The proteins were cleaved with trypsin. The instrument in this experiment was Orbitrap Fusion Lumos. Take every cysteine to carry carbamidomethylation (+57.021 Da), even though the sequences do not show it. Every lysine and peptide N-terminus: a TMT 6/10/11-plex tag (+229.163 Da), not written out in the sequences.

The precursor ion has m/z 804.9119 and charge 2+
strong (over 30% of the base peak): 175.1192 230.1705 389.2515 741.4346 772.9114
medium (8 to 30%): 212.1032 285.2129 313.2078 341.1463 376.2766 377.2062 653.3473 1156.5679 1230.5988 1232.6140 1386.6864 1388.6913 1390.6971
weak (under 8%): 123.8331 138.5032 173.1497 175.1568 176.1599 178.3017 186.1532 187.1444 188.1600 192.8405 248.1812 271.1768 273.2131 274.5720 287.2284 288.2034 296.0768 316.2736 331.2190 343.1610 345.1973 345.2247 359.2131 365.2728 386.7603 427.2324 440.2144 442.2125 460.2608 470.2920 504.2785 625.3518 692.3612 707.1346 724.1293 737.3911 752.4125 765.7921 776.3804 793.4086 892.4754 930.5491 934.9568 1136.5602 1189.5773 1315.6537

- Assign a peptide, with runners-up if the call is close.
  M[Oxidation]PNEVTSTDTIR
Confidence: firm

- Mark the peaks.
  175.1192,y1
230.1705,cleaved tag
271.1768,y2-NH3
288.2034,y2
341.1463,int PNE
343.1610,int NEV
377.2062,b1
389.2515,y3
440.2144,int PNEV
504.2785,y4
653.3473,b4-CH4SO
692.3612,y6
752.4125,b5-CH4SO
772.9114,parent-CH4SO²⁺
776.3804,y7-NH3
793.4086,y7
892.4754,y8
1156.5679,b9-CH4SO
1232.6140,y11

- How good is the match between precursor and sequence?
  The theoretical m/z is 804.9087, which gives an error of +4.0 ppm.

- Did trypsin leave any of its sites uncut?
  No, none.

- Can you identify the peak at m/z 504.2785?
  The signal at m/z 504.2785 corresponds to y4, namely the last 4 residues (DTIR), charge 1+.